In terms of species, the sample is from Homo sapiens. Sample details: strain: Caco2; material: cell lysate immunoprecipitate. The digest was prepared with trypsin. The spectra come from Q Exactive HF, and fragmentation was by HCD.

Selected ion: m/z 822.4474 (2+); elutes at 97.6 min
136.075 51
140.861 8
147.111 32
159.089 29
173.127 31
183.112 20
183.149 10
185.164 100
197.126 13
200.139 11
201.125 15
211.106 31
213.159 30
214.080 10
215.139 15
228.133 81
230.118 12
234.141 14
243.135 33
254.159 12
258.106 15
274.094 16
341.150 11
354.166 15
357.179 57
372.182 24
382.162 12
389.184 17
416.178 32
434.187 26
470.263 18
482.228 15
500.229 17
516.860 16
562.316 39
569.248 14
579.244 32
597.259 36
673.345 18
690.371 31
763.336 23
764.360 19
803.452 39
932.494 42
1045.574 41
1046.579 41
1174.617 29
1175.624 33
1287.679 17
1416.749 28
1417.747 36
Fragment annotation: {"y1": 147.111, "a2": 200.139, "b2-NH3": 211.106, "b2": 228.133, "y2": 234.141, "b3": 357.179, "b4": 470.263, "internal QELE": 500.229, "y5": 562.316, "y6-NH3": 673.345, "y6": 690.371, "y7": 803.452, "y8": 932.494, "y9": 1045.574, "y9 13C": 1046.579, "y10": 1174.617, "y10 13C": 1175.624, "y11": 1287.679, "y12": 1416.749, "y12 13C": 1417.747}
Possible sequences: {"VQELEIELQSQLSK": "99%"}
Intensity explained: 48%
From protein: Keratin, type I cytoskeletal 9 (KRT9, P35527)
Position in protein: 377-390
Species: Homo sapiens
Measured neutral mass: 1642.880 Da
Residues whose order the peaks leave open: V1-Q2, S10-L12